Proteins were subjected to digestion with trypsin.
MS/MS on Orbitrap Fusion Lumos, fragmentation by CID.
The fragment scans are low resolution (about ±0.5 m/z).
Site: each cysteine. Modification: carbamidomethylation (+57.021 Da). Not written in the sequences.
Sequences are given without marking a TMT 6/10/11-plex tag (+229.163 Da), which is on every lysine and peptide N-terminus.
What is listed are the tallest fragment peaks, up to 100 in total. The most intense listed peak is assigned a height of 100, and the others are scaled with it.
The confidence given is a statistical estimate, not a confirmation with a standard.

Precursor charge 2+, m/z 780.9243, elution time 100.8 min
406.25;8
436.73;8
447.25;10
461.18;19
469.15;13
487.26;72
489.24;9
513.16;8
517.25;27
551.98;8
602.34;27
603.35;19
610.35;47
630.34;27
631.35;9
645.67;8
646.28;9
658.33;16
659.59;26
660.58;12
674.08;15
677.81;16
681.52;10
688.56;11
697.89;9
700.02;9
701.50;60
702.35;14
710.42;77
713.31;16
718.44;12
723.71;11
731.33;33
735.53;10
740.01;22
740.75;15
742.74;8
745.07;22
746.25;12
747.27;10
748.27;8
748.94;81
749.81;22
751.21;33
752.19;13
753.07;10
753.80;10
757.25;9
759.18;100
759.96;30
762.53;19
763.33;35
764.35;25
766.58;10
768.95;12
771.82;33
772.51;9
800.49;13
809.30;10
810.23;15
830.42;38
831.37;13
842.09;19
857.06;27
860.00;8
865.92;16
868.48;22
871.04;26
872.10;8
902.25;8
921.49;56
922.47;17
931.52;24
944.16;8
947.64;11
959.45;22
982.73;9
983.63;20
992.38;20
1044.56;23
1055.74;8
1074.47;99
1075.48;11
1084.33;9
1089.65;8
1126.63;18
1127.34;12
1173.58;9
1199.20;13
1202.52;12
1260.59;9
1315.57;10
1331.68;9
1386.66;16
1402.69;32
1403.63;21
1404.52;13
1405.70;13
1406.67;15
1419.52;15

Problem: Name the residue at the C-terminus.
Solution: R, arginine.

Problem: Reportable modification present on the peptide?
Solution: No modification to report.

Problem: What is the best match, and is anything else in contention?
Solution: GTEITVEDQLAR (firm)

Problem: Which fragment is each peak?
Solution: 487.26: y4, 602.34: y5, 830.42: y7, 931.52: y8, 1044.56: y9, 1173.58: y10, 517.25: b3, 630.34: b4, 959.45: b7, 1074.47: b8, 1202.52: b9, 1315.57: b10, 1386.66: b11, 489.24: a3, 713.31: b5-H2O or y6-H2O, 731.33: y6 or b5, 771.82: precursor-H2O++, 631.35: b4 isotope, 831.37: y7 isotope, 1075.48: b8 isotope

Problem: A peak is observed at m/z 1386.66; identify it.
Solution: Identity of m/z 1386.66: b11 - the first 11 residues (GTEITVEDQLA), charge 1+.

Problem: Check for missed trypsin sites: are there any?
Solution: Count: 0.

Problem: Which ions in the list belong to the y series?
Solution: y4, y5, y7, y8, y9 and y10.